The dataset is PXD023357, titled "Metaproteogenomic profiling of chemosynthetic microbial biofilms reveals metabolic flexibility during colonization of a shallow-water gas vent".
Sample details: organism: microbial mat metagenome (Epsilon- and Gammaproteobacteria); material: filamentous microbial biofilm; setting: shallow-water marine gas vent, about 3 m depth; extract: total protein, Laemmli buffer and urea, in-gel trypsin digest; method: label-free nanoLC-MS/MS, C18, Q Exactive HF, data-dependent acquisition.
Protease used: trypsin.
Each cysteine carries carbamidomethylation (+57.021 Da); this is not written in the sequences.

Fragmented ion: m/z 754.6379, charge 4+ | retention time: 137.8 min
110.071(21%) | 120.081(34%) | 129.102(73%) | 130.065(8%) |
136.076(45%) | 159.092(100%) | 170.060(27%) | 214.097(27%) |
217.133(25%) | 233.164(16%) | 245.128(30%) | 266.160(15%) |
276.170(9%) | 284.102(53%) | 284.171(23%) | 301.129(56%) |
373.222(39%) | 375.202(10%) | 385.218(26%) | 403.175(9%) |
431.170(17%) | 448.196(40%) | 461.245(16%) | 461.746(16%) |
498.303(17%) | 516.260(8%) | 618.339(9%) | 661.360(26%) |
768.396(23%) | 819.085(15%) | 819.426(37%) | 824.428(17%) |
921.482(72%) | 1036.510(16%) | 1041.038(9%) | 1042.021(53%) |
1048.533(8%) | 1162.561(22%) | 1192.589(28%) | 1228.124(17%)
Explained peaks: [(110.071, "imm(H)"), (120.081, "imm(F)"), (129.102, "y1-H2O"), (136.076, "imm(Y)"), (159.092, "imm(W)"), (217.133, "PF-CO internal"), (245.128, "PF internal"), (266.160, "y2-H2O"), (276.170, "FK internal"), (284.102, "b2-NH3"), (284.171, "y2"), (301.129, "b2"), (373.222, "PFK internal"), (375.202, "NFL internal"), (385.218, "y3"), (431.170, "b3-NH3"), (448.196, "b3"), (461.245, "y7²⁺"), (461.746, "y7²⁺+i"), (498.303, "y4"), (661.360, "y5"), (819.085, "y22³⁺"), (819.426, "y22³⁺+i"), (824.428, "y6"), (921.482, "y7"), (1036.510, "y8"), (1042.021, "y19²⁺"), (1192.589, "y10"), (1228.124, "y22²⁺")]
ID: WNFLPFKPGLVGGHCIGVDPYYLTHK, good
Formula: C145H207N35O34S | Precursor mass error: -1.3 ppm | Explained intensity: 85% | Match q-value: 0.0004 | Measured neutral mass: 3014.522 Da